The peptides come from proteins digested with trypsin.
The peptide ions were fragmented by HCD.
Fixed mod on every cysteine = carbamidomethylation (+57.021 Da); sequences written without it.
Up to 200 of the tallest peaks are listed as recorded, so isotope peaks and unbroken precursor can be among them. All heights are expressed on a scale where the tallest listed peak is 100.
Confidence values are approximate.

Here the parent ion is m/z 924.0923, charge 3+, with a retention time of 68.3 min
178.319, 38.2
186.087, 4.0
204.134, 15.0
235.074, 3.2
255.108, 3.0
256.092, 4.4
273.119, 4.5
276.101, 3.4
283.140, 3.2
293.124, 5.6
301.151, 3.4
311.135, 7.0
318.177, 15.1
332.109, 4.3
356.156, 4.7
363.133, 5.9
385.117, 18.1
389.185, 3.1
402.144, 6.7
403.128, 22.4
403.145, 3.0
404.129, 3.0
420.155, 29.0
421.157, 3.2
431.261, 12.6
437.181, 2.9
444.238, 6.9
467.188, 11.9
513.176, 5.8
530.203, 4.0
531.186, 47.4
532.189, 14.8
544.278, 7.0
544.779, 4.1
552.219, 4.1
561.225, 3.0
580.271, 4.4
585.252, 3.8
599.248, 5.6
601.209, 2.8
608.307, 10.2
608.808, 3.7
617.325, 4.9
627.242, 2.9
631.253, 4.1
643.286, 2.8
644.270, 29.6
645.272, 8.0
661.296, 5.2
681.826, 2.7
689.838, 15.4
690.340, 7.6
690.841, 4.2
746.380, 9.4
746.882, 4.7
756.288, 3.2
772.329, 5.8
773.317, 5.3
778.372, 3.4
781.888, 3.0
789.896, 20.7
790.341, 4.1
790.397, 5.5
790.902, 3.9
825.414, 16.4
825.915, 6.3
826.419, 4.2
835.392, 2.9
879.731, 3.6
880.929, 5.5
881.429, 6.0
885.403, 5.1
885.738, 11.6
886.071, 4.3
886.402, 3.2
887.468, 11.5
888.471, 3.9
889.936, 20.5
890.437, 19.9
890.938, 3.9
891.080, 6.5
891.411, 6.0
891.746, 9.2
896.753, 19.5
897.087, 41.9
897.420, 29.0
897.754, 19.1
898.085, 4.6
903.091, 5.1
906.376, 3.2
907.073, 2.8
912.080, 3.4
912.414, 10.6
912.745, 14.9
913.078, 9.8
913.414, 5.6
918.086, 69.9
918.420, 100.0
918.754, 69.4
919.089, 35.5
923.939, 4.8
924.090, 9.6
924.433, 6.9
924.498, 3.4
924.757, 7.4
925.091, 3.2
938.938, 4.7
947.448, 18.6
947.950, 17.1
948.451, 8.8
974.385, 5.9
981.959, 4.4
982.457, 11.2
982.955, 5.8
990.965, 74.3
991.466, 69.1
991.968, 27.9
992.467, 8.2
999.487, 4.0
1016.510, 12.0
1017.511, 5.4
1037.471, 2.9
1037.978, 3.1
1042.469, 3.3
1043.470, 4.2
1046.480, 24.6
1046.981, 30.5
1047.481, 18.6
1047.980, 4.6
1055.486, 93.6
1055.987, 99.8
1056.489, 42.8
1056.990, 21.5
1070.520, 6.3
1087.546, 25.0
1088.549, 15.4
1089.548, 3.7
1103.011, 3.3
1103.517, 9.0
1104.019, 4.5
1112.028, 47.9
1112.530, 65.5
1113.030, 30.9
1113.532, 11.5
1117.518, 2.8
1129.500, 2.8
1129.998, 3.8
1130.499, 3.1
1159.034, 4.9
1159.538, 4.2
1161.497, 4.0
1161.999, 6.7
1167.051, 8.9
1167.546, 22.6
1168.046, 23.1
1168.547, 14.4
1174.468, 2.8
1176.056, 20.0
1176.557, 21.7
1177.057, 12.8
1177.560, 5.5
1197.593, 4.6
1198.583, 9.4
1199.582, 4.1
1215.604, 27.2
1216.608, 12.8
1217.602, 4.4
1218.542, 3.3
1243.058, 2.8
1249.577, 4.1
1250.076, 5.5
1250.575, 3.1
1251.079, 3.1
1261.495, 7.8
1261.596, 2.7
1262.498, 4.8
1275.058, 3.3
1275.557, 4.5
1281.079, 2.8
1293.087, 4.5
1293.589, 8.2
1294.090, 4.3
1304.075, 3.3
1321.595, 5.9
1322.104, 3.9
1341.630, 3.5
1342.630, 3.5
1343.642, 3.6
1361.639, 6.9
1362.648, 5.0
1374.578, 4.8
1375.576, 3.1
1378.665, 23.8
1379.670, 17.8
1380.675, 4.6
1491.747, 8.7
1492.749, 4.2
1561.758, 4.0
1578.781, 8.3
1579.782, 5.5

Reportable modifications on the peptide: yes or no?
Yes: oxidation on M4.

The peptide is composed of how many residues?
The peptide has 25 residues.

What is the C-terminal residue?
It is lysine (K).

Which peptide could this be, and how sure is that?
QGSM(ox)QLESDEASLYQAENRGELNGK - very high

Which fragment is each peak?
204.13 y2
318.18 y3
431.26 y4
617.33 y6
887.47 y8
444.24 y8++
1016.51 y9
1087.55 y10
544.28 y10++
1215.60 y11
608.31 y11++
1378.67 y12
689.84 y12++
1491.75 y13
746.38 y13++
1578.78 y14
789.90 y14++
825.41 y15++
889.94 y16++
947.45 y17++
990.97 y18++
1055.49 y19++
1112.03 y20++
1176.06 y21++
1249.58 y22++
1293.09 y23++
1321.60 y24++
186.09 b2
273.12 b3
420.16 b4
661.30 b6
790.34 b7
301.15 y3-NH3
999.49 y9-NH3
1070.52 y10-NH3
1197.59 y11-H2O
1198.58 y11-NH3
1361.64 y12-NH3
1561.76 y14-NH3
880.93 y16-H2O++
938.94 y17-NH3++
981.96 y18-H2O++
982.46 y18-NH3++
1046.48 y19-H2O++
1103.52 y20-NH3++
1167.05 y21-H2O++
1167.55 y21-NH3++
255.11 b3-H2O
256.09 b3-NH3
356.16 b4-CH4SO
402.14 b4-H2O
403.13 b4-NH3
530.20 b5-H2O
531.19 b5-NH3
643.29 b6-H2O
644.27 b6-NH3
772.33 b7-H2O
773.32 b7-NH3
974.39 b9-H2O
1174.47 b11-H2O
1261.50 b12-H2O
1374.58 b13-H2O
1161.50 b21-H2O++
1162.00 b21-NH3++
1218.54 b22-NH3++
1275.06 b23-H2O++
1304.08 b24-NH3++
918.09 prec-H2O+++
924.09 prec+++
235.07 internal SM(ox)
276.10 internal M(ox)Q
332.11 internal ESD
363.13 internal SM(ox)Q
389.19 internal M(ox)QL
403.15 internal SDEA
404.13 b4-NH3 iso1
421.16 b4 iso1
532.19 b5-NH3 iso1
544.78 y10++ iso1
608.81 y11++ iso1
645.27 b6-NH3 iso1
690.34 y12++ iso1
690.84 y12++ iso2
746.88 y13++ iso1
790.40 y14++ iso1
790.90 y14++ iso2
825.92 y15++ iso1
826.42 y15++ iso2
881.43 y16-H2O++ iso1
888.47 y8 iso1
890.44 y16++ iso1
890.94 y16++ iso2
918.42 prec-H2O+++ iso1
918.75 prec-H2O+++ iso2
919.09 prec-H2O+++ iso3
947.95 y17++ iso1
948.45 y17++ iso2
982.96 y18-NH3++ iso1
991.47 y18++ iso1
991.97 y18++ iso2
992.47 y18++ iso3
1017.51 y9 iso1
1046.98 y19-H2O++ iso1
1047.48 y19-H2O++ iso2
1047.98 y19-H2O++ iso3
1055.99 y19++ iso1
1056.49 y19++ iso2
1056.99 y19++ iso3
1088.55 y10 iso1
1089.55 y10 iso2
1104.02 y20-NH3++ iso1
1112.53 y20++ iso1
1113.03 y20++ iso2
1113.53 y20++ iso3
1168.05 y21-NH3++ iso1
1168.55 y21-NH3++ iso2
1176.56 y21++ iso1
1177.06 y21++ iso2
1177.56 y21++ iso3
1199.58 y11-NH3 iso1
1216.61 y11 iso1
1217.60 y11 iso2
1250.08 y22++ iso1
1250.58 y22++ iso2
1251.08 y22++ iso3
1262.50 b12-H2O iso1
1275.56 b23-H2O++ iso1
1293.59 y23++ iso1
1294.09 y23++ iso2
1322.10 y24++ iso1
1362.65 y12-NH3 iso1
1375.58 b13-H2O iso1
1379.67 y12 iso1
1380.68 y12 iso2
1492.75 y13 iso1
1579.78 y14 iso1